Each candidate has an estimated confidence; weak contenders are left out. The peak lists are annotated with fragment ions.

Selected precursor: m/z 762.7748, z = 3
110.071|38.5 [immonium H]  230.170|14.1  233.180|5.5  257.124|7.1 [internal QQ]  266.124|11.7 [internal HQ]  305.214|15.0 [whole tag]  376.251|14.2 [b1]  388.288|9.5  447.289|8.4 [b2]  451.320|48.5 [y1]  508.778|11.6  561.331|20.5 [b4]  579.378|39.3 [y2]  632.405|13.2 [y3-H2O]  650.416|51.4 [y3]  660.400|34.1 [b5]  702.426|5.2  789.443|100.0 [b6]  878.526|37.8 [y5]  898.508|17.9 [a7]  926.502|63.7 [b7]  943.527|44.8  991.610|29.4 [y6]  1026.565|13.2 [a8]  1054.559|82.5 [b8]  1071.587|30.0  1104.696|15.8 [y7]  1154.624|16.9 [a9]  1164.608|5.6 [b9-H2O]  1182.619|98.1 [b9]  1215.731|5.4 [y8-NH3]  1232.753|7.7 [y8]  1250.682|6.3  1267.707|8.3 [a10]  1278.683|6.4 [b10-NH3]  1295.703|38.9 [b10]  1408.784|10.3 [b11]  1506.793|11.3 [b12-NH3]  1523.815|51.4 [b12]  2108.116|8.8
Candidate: (+304.21)-AAGGVEHQQLLDLAQK(+304.21), near certain, 99%
Calculated monoisotopic mass: 2285.2989 Da
Precursor mass error: +1.6 ppm
Share of listed intensity explained: 87%
Bonds covered: 14 of 15
Source protein: Cytochrome b-c1 complex subunit 1, mitochondrial (Uqcrc1, Q9CZ13)
Location: 233-248
Organism: Mus musculus
Observed mass: 2285.303 Da
Specificity: one end was not made by the enzyme

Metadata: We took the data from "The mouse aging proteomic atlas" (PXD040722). The sample originates from Mus musculus. Sample conditions: strain: C57BL/6J; genotype: wild type; mixed in run: ages 6, 15, 24 and 30 months. Digestion was done with trypsin. The mass spectrometer was Orbitrap Fusion Lumos.